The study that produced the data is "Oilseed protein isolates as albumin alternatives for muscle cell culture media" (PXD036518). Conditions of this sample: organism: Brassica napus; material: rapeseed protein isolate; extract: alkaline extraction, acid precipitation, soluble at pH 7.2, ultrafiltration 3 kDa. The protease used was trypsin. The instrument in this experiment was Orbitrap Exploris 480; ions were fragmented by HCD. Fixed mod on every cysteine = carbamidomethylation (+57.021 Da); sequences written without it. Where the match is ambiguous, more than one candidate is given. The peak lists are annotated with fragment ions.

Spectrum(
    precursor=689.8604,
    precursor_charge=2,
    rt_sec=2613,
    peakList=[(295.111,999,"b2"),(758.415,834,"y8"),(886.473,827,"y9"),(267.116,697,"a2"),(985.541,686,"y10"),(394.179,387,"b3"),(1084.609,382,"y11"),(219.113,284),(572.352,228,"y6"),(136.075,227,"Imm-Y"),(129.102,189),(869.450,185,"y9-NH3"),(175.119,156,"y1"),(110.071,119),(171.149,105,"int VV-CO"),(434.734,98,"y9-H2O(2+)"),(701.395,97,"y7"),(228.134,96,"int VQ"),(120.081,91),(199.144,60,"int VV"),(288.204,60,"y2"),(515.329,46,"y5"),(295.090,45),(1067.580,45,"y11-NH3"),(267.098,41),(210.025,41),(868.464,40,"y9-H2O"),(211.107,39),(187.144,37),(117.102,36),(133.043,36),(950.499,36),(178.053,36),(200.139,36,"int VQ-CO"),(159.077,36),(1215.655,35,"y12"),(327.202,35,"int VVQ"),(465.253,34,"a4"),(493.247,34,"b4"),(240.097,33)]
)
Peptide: YMVVQGEGGAVIR (99%)
Modifications: none | Chemical formula: C60H99N17O18S | Calculated monoisotopic mass: 1377.7075 Da | Precursor mass error: -0.9 ppm | Intensity explained: 85% | Backbone bonds with an ion: 10 of 12 | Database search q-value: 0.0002 | Measured neutral mass: 1377.706 Da